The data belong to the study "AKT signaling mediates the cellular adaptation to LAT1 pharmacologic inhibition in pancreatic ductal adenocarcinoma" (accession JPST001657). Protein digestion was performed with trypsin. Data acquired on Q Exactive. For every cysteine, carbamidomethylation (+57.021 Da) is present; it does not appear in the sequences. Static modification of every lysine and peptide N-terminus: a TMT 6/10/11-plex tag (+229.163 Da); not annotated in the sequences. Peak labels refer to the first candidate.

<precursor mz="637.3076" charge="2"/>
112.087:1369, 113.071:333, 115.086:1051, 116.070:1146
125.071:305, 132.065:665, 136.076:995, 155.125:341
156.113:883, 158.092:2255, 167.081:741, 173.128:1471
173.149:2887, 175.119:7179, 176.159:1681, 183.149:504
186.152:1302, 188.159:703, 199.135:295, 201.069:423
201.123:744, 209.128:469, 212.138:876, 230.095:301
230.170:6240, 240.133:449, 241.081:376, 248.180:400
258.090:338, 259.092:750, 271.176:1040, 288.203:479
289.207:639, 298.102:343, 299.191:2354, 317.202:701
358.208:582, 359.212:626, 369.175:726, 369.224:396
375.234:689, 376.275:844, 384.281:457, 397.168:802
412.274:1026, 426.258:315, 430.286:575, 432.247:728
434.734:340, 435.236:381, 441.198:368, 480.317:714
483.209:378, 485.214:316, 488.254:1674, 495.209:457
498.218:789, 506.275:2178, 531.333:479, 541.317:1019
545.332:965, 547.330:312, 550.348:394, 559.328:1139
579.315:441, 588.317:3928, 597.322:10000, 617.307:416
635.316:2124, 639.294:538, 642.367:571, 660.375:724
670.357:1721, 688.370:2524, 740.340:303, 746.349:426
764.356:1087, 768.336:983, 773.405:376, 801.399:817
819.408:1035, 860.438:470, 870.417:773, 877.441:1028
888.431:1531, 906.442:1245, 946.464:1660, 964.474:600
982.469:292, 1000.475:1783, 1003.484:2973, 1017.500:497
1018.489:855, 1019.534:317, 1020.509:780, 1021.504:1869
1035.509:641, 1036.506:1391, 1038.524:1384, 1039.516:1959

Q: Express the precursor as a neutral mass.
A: The m/z less the proton mass (1.00728), all multiplied by 2, is 1272.601 Da.

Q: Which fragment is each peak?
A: y1 (175.12), y2 (288.20), y3 (375.23), y4 (506.28), y5 (635.32), y6 (764.36), y7 (877.44), b1 (397.17), b3 (639.29), b4 (768.34), y1-NH3 (158.09), y2-NH3 (271.18), y3-NH3 (358.21), y5-H2O (617.31), y6-H2O (746.35), b2-H3PO4 (412.27), b3-H3PO4 (541.32), b4-H3PO4 (670.36), b5-H3PO4 (801.40), b6-H3PO4 (888.43), a1 (369.18), a4 (740.34), parent-H3PO4 2+ (588.32), imm R-NH3 (112.09), intact tag (230.17)

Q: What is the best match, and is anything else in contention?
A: S[Phospho]LEEMSLR
Est. probability: 0.99

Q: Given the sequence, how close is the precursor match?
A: That is an error of +1.5 ppm, since the calculated m/z is 637.3067.

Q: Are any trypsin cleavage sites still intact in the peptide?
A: Zero.

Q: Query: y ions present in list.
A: y1, y2, y3, y4, y5, y6 and y7.

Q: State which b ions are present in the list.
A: b1, b3 and b4.